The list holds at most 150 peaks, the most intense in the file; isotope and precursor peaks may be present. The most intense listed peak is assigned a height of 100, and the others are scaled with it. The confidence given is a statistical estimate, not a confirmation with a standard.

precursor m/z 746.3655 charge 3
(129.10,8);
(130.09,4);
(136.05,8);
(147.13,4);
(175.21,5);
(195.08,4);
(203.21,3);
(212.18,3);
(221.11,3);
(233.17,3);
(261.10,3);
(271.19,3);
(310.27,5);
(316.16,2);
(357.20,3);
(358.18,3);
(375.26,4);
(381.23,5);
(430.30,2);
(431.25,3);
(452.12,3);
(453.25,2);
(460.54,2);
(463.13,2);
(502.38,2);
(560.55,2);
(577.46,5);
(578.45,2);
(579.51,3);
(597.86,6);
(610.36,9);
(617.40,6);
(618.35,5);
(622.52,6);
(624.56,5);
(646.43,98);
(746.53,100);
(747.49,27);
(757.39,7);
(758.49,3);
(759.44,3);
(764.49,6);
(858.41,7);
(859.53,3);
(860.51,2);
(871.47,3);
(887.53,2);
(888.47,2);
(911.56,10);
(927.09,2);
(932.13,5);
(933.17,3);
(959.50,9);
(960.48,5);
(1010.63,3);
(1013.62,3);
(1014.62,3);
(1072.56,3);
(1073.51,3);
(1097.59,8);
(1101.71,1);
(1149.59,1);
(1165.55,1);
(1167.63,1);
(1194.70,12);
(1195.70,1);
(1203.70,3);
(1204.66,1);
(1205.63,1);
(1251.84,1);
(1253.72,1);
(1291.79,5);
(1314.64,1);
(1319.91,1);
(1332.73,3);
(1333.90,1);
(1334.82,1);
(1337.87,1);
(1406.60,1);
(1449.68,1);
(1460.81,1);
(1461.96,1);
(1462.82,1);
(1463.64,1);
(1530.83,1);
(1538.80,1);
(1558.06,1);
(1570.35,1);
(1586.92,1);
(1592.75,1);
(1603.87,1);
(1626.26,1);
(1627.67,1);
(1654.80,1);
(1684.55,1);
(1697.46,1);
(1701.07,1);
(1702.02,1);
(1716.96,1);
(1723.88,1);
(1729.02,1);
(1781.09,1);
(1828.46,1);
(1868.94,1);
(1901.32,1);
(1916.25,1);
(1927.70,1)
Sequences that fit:
- NPYSDSIKEMLTTFGTAAYK - 99%
Elemental formula: C100H153N23O33S; Matched intensity: 43%; Cleavages seen: 13 of 19; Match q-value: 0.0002; Source protein: E3 ubiquitin-protein ligase UBR2 (Ubr2, Q6WKZ8); Taxon: Mus musculus; Precursor neutral mass: 2236.075 Da
Peaks accounted for: y(1) 147.13; y(2) 310.27; y(3) 381.23; y(4) 452.12; y(6) 610.36; y(7) 757.39; y(8) 858.41; y(9) 959.50; y(10) 1072.56; y(11) 1203.70; y(12) 1332.73; y(17)++ 932.13; y(18)++ 1013.62; b(2) 212.18; b(3) 375.26; b(10) 1165.55; y(1)-H2O 129.10; b(2)-NH3 195.08; b(3)-H2O 357.20; b(6)-H2O 646.43; b(8)-H2O 887.53; imm(Y) 136.05; y(7) 13C 758.49; y(8) 13C 859.53; y(9) 13C 960.48; y(10) 13C 1073.51; y(11) 13C 1204.66; y(12) 13C 1333.90

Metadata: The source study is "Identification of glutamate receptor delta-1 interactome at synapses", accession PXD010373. This sample is of Mus musculus origin. Recorded for this sample: strain: Swiss; material: brain synaptic membrane fraction; time: postnatal day 15; extract: immunoprecipitation, on-bead tryptic digest. Digested with trypsin. MS instrument: Orbitrap Fusion Lumos | fragmentation: HCD. Fragment tolerance: 0.5 m/z.